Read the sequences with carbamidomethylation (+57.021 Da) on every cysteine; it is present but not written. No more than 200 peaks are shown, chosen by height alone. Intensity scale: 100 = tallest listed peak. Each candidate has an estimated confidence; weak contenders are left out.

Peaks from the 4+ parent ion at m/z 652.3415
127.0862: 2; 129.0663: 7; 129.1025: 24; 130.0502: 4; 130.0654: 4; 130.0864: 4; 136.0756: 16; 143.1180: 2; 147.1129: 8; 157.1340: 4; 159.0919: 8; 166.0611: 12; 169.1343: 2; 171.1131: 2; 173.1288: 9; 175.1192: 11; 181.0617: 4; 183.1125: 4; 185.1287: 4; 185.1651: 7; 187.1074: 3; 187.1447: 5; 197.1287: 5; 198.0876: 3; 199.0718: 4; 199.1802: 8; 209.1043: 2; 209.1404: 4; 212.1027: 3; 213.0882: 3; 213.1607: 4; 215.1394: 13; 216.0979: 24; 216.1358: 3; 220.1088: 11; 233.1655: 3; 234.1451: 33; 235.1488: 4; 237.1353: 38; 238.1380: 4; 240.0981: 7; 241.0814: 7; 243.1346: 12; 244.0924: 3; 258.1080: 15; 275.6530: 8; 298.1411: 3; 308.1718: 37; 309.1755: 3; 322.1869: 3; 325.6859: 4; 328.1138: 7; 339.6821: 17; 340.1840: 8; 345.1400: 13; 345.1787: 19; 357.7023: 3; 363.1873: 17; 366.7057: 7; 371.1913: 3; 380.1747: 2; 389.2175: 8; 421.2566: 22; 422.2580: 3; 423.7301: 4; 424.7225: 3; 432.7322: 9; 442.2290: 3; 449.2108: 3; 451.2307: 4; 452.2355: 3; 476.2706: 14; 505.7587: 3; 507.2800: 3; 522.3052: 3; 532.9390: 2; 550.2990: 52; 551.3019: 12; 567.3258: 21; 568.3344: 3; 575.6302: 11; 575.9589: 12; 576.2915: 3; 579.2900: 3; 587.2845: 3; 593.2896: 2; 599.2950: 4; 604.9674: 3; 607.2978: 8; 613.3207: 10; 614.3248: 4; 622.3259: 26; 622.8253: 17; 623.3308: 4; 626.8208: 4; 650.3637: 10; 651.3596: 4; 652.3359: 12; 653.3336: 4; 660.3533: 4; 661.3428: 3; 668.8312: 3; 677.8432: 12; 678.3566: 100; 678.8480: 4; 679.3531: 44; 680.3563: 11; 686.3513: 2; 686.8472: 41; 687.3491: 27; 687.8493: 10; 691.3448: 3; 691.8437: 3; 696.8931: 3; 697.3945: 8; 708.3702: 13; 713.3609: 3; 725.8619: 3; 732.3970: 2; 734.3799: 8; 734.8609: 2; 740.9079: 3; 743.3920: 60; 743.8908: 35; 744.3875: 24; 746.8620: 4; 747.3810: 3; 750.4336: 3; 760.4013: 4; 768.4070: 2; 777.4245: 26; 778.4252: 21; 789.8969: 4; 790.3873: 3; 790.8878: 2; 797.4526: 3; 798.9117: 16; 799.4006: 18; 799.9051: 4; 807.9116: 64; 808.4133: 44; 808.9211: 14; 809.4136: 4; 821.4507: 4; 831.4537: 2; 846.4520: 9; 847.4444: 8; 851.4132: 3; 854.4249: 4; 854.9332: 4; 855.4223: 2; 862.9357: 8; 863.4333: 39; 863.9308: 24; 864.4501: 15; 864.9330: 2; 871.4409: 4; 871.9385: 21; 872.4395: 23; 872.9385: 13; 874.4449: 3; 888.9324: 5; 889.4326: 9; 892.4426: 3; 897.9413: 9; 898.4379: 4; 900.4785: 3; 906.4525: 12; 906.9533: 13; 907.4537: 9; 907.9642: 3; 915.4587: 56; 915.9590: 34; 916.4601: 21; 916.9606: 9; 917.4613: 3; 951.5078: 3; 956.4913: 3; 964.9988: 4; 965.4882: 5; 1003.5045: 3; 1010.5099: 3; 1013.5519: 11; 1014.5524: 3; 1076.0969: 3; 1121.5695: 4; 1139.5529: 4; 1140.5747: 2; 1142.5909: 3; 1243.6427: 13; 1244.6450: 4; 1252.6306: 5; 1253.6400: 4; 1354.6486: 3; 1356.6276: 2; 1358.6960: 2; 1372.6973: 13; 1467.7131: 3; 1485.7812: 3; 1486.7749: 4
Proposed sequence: VHALEQVSQELETQ[Deamidated]LRMHLESK
ID confidence: 95%
Runners-up: nothing close
Molecular formula: C111H184N32O38S; Calculated mass: 2605.3170 Da; Explained intensity: 73%; Backbone bonds with an ion: 18 of 21; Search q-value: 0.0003; Source protein: Phakinin (BFSP2, Q13515); Protein's organism: Homo sapiens; Order not fixed by the main ion series: V1-H2, R16-H18
Labelled peaks:
| m/z | ion |
|---|---|
| 129.1025 | y1-H2O |
| 130.0864 | y1-NH3 |
| 147.1129 | y1 |
| 157.1340 | AL-CO internal |
| 185.1287 | AL internal |
| 187.1074 | VS internal |
| 198.0876 | SQ-H2O internal |
| 209.1043 | HA internal |
| 209.1404 | a2 |
| 215.1394 | LE-CO internal |
| 216.0979 | SQ internal |
| 216.1358 | y2-H2O |
| 234.1451 | y2 |
| 235.1488 | y2+i |
| 237.1353 | b2 |
| 238.1380 | b2+i |
| 240.0981 | EQ-H2O internal |
| 243.1346 | LE internal |
| 258.1080 | EQ internal |
| 275.6530 | b5^2 |
| 308.1718 | b3 |
| 309.1755 | b3+i |
| 322.1869 | HAL internal |
| 339.6821 | b6^2 |
| 340.1840 | b6^2+i |
| 345.1400 | SQE internal |
| 345.1787 | y3-H2O |
| 363.1873 | y3 |
| 371.1913 | LEQ internal |
| 389.2175 | b7^2 |
| 421.2566 | b4 |
| 422.2580 | b4+i |
| 423.7301 | b8-H2O^2 |
| 432.7322 | b8^2 |
| 442.2290 | y7-NH3^2 |
| 451.2307 | HALE internal |
| 476.2706 | y4 |
| 507.2800 | y8^2 |
| 522.3052 | a5 |
| 550.2990 | b5 |
| 551.3019 | b5+i |
| 622.3259 | y10^2 |
| 622.8253 | y10^2+i |
| 623.3308 | y10^2+2i |
| 650.3637 | a6 |
| 652.3359 | precursor^4 |
| 660.3533 | b6-H2O |
| 677.8432 | y11-H2O^2 |
| 678.3566 | b6 |
| 686.3513 | y17^3 |
| 686.8472 | y11^2 |
| 687.3491 | y11^2+i |
| 687.8493 | y11^2+2i |
| 734.3799 | y12-H2O^2 |
| 743.3920 | y12^2 |
| 743.8908 | y12^2+i |
| 744.3875 | y12^2+2i |
| 760.4013 | b7-NH3 |
| 777.4245 | b7 |
| 778.4252 | b7+i |
| 798.9117 | y13-H2O^2 |
| 799.4006 | y13-NH3^2 |
| 799.9051 | y13-NH3^2+i |
| 807.9116 | y13^2 |
| 808.4133 | y13^2+i |
| 808.9211 | y13^2+2i |
| 846.4520 | b8-H2O |
| 862.9357 | y14-H2O^2 |
| 863.4333 | y14-NH3^2 |
| 863.9308 | y14-NH3^2+i |
| 864.4501 | b8 |
| 871.9385 | y14^2 |
| 872.4395 | y14^2+i |
| 872.9385 | y14^2+2i |
| 900.4785 | y7 |
| 906.4525 | y15-H2O^2 |
| 906.9533 | y15-H2O^2+i |
| 907.4537 | y15-H2O^2+2i |
| 915.4587 | y15^2 |
| 915.9590 | y15^2+i |
| 916.4601 | y15^2+2i |
| 916.9606 | y15^2+3i |
| 964.9988 | y16^2 |
| 1013.5519 | y8 |
| 1014.5524 | y8+i |
| 1121.5695 | b10 |
| 1142.5909 | y9 |
| 1243.6427 | y10 |
| 1244.6450 | y10+i |
| 1372.6973 | y11 |
| 1485.7812 | y12 |
| 1486.7749 | y12+i |

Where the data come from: Source species: Homo sapiens. The study quantifies dehydroalanine and dehydrobutyrine modifications on human lens proteins as a function of donor age and age-related nuclear cataract. Lenses from donors of different age groups, with or without cataract, were dissected into regions and fractionated by solubility before label-free proteomics. Conditions of this sample: material: lens fiber cells; extract: urea-insoluble fraction; lens region: cortex. The enzyme used for digestion was trypsin. Instrument used: Q Exactive. Fragmentation used: HCD.